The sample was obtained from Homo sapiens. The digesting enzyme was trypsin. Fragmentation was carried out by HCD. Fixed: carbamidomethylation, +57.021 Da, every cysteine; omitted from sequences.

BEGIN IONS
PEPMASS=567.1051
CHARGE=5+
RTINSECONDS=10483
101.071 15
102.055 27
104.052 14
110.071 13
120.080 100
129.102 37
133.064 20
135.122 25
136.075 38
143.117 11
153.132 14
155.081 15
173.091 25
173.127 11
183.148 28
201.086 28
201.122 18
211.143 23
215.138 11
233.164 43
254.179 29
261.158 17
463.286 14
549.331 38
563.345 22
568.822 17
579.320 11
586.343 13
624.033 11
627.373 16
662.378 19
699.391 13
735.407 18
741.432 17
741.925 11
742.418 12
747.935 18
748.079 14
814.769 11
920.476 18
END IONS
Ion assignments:
463.286 → y8²⁺
563.345 → y10²⁺ +SL
627.373 → y11²⁺ +Q
741.432 → y13²⁺ +DI
586.343 → y15³⁺ +FK
624.033 → y16³⁺ +L
662.378 → y17³⁺ +D
748.079 → y19³⁺ +EQ
814.769 → y21³⁺ +AE
261.158 → b2 +LF
129.102 → y1-H2O
233.164 → a2
101.071 → imm(Q)
102.055 → imm(E)
120.080 → imm(F)
ID: LFEAEEQDLFKDIQSLPRNAALRK
Assignment confidence: 90%
Chemical formula: C126H203N35O39; Monoisotopic mass: 2830.4977 Da; Precursor mass error: -3.0 ppm; Cleavages seen: 10 of 23